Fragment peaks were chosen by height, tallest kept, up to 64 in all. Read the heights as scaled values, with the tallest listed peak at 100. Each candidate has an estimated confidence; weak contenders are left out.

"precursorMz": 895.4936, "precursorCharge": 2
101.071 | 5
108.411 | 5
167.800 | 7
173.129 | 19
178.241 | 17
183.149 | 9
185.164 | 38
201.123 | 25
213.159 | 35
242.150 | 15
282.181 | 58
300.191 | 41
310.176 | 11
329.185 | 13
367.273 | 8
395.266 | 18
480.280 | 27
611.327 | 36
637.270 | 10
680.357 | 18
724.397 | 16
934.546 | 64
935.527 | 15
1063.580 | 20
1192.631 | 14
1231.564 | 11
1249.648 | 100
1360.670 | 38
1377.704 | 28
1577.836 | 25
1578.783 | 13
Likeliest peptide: VISIQGEEPLIMGLYK (99%)
Elemental formula: C82H136N18O24S
Calculated mass: 1788.9696 Da
Measured neutral mass: 1788.973 Da
Assigned peaks: 101.071 imm Q; 173.129 int IS-CO; 185.164 a2; 201.123 int IS; 213.159 b2; 242.150 int IQ; 282.181 b3-H2O; 300.191 b3; 310.176 y2; 395.266 b4-H2O; 480.280 y4; 611.327 y5; 680.357 y12-H2O²⁺; 724.397 y6; 934.546 y8; 1063.580 y9; 1192.631 y10; 1249.648 y11; 1360.670 y12-NH3; 1377.704 y12; 1577.836 y14

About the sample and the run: Sample details: organism: Saccharomyces cerevisiae. The protease used was trypsin. Precursors were fragmented using HCD.